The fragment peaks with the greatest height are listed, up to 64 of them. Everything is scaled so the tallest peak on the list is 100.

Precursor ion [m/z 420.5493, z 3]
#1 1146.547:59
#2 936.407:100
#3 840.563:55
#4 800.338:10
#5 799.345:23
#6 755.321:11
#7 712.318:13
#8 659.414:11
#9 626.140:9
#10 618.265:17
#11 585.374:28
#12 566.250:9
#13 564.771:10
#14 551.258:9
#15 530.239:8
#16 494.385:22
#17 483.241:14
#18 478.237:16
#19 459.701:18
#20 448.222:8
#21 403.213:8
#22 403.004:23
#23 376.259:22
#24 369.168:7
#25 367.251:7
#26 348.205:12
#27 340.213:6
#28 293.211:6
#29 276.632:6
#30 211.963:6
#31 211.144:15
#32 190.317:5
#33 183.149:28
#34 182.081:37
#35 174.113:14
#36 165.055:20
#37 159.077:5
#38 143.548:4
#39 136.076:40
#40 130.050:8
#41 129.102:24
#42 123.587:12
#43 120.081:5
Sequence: LPLHSSKEDAY (very high, 99%)
Modifications: none
Theoretical neutral mass: 1258.6194 Da
Precursor mass error: +5.3 ppm
Bonds covered: 6 of 10
Taxon: Homo sapiens
Residues the ladder does not order: S6-A10
Matched peaks:
y(8) 936.407
y(10) 1146.547
imm Y 136.076
y(1) 182.081
a(2) 183.149
y(7) 799.345
y(8)-H2O++ 459.701
b(2) 211.144
y(6) 712.318
int. PLH 348.205
y(10)-H2O++ 564.771

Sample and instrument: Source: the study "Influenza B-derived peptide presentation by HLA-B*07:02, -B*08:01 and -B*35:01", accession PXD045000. Species sampled: Homo sapiens. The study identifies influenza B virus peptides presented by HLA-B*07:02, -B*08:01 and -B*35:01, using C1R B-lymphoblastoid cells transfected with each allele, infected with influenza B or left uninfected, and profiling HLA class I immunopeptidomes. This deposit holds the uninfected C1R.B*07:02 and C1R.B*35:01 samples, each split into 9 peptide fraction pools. Experimental condition: strain: C1R.B*35:01; material: B-lymphoblastoid cells; genotype: transfected with HLA-B*35:01; treatment: uninfected; extract: HLA class I peptides immunopurified with W6/32 antibody; fraction: pool 2. Keep in mind that nobody digested this sample with a protease before measuring it. Acquisition was done on Q Exactive.